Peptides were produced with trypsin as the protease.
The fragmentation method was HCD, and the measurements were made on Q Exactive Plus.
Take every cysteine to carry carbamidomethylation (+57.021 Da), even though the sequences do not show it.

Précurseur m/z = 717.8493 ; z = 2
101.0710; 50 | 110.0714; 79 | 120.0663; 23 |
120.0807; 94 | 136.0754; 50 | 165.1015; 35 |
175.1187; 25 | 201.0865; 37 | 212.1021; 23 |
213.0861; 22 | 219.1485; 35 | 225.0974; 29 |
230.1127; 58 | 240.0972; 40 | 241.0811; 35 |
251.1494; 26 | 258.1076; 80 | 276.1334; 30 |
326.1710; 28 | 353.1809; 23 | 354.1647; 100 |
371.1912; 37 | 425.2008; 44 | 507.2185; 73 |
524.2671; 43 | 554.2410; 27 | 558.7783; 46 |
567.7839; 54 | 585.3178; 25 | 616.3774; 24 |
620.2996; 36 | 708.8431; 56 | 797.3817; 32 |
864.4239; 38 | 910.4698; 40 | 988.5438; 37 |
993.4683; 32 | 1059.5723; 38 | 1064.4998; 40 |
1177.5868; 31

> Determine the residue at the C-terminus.
Threonine [T].

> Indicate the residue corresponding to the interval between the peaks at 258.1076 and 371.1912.
The gap comes to 113.0836. The residue that fits is leucine or isoleucine (L/I), residue mass 113.0841.

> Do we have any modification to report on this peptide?
No reportable modification.

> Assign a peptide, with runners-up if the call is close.
  QELAEMILHSYT [99%]

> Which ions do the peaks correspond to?
120.0663	y(1) +T
507.2185	y(4) +HSY
620.2996	y(5) +L
864.4239	y(7) +MI
993.4683	y(8) +E
1064.4998	y(9) +A
1177.5868	y(10) +L
258.1076	b(2) +QE
371.1912	b(3) +L
240.0972	b(2)-H2O
241.0811	b(2)-NH3
353.1809	b(3)-H2O
354.1647	b(3)-NH3
425.2008	b(4)-NH3
554.2410	b(5)-NH3
797.3817	b(7)-H2O
910.4698	b(8)-H2O
524.2671	b(9)-H2O(2+)
567.7839	b(10)-H2O(2+)
101.0710	a(1)
230.1127	a(2)
708.8431	parent-H2O(2+)
201.0865	internal-AE
225.0974	internal-HS
251.1494	internal-LH
110.0714	Imm-H
136.0754	Imm-Y

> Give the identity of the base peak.
mz=354.1647; ion=b(3)-NH3; description=the first 3 residues (QEL), charge 1+ after loss of ammonia

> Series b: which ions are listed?
b2 and b3.